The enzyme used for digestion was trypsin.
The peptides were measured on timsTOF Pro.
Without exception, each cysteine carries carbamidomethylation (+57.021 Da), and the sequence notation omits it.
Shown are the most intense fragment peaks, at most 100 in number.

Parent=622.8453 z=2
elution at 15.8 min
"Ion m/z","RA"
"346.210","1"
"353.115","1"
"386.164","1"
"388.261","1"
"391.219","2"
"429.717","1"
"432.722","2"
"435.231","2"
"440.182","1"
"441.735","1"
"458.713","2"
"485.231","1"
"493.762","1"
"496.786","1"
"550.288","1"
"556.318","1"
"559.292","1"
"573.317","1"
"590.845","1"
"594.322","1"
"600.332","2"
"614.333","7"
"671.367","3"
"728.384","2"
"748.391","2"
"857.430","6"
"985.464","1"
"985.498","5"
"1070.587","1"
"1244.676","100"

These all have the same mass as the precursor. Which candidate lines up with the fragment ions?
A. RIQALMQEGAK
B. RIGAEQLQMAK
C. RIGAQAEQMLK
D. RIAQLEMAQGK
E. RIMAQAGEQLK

The answer is E, RIMAQAGEQLK.

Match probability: 0.99
What each peak is: 388.261 -> y3; 600.332 -> b5; 671.367 -> b6; 728.384 -> b7; 857.430 -> b8; 985.498 -> b9; 556.318 -> y5-H2O; 1070.587 -> y10-H2O; 614.333 -> p-NH3(2+); 1244.676 -> p